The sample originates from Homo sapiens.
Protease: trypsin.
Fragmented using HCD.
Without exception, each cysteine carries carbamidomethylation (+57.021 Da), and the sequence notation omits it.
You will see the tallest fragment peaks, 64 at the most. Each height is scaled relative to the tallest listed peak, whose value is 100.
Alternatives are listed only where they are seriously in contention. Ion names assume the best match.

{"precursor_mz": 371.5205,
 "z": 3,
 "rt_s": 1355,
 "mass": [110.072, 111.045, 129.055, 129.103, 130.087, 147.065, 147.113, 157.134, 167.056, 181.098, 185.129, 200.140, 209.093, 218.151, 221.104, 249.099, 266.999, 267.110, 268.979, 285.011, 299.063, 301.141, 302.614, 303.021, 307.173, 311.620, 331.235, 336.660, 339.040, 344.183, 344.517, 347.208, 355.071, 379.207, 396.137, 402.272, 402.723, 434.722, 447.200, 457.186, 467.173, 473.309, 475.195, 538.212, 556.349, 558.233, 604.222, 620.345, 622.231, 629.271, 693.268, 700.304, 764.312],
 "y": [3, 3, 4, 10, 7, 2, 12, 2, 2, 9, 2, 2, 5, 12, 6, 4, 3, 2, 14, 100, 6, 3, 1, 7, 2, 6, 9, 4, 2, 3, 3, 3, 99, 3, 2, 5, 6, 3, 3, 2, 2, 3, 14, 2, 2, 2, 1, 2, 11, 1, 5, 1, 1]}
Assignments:
147.11  y1 +K
218.15  y2 +A
331.24  y3 +L
402.27  y4 +A
473.31  y5 +A
620.35  y6 +M[+15.9949]
379.21  y7²⁺ +H
129.10  y1-H2O
130.09  y1-NH3
200.14  y2-H2O
556.35  y6-CH4SO
347.21  y7-CH4SO²⁺
434.72  y8-H2O²⁺
209.09  b2-H2O
475.20  b4-H2O
622.23  b5-H2O
311.62  b5-H2O²⁺
693.27  b6-H2O
764.31  b7-H2O
110.07  imm. H
Assignment: EPEHM[+15.9949]AALAK
How sure: near certain
Modifications: oxidation on M5 | Theoretical neutral mass: 1111.5332 Da | Precursor mass error: +5.8 ppm | Intensity explained: 28% | Taxon: Homo sapiens | Precursor neutral mass: 1111.540 Da | Residues the ladder does not order: E1-E3